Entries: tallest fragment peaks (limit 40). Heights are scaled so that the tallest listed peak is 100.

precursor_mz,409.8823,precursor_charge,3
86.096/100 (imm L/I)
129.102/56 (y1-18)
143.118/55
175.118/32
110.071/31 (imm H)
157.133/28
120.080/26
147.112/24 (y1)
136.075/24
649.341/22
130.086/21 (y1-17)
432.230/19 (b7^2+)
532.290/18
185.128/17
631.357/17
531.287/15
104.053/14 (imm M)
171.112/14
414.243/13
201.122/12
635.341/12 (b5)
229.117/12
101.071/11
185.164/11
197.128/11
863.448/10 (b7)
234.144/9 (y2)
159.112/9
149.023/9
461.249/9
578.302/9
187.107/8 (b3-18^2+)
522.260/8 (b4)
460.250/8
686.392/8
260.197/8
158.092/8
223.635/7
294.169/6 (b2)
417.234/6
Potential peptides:
1) HRPMLIDMSK - 99%
Mass error: -1.1 ppm
Explained intensity: 43%
Bonds covered: 6 of 9
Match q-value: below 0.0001
Organism: Canis lupus
Residues whose order the peaks leave open: H1-R2, P3-M4, I6-D7

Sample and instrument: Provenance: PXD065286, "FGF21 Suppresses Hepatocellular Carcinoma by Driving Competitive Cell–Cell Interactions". The sample originates from Canis lupus familiaris. MDCK cells with Tet-induced Scrib shRNA, biotin-switch assay, S-nitrosylated cysteines labelled with iodoTMT, anti-FLAG immunoprecipitation of ASK1, tryptic digestion, LC-MS/MS on Q Exactive. Conditions of this sample: strain: MDCK; material: cells; genotype: FLAG-tagged ASK1 stable expression with tetracycline-inducible Scrib shRNA; extract: biotin switch, anti-FLAG immunoprecipitation of ASK1, trypsin digest. Digested with trypsin. The instrument in this experiment was Q Exactive.